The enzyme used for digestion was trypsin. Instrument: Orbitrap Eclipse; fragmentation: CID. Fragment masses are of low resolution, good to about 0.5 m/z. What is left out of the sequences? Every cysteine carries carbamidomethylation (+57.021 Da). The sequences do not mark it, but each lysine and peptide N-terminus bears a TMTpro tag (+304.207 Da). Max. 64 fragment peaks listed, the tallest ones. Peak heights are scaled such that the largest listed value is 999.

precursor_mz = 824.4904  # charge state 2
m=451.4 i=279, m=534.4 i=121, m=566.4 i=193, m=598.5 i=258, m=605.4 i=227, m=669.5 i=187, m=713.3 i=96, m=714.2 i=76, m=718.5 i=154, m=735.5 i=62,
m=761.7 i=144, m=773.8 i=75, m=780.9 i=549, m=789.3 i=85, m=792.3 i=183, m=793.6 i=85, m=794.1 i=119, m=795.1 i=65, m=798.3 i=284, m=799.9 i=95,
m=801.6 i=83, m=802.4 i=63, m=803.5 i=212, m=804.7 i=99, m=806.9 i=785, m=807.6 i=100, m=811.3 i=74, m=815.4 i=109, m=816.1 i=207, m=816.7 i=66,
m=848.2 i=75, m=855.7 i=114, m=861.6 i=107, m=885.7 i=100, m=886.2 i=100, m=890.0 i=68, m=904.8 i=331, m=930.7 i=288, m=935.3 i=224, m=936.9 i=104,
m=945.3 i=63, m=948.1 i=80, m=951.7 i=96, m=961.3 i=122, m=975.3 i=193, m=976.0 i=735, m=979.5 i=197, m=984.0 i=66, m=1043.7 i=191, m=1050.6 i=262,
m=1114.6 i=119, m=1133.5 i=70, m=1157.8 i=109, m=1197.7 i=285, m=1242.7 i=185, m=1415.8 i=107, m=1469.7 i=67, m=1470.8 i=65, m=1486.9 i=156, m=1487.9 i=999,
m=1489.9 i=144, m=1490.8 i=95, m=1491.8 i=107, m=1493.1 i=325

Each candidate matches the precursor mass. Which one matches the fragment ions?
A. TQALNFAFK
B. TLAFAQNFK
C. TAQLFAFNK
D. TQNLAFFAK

TQALNFAFK, choice A.

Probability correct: 99%
Peaks accounted for: y1 at 451.4; b2 at 534.4; y2 at 598.5; b3 at 605.4; y3 at 669.5; b4 at 718.5; y4 at 816.7; y5 at 930.7; b6 at 979.5; y6 at 1043.7; b7 at 1050.6; y7 at 1114.6; b8 at 1197.7; y8 at 1242.7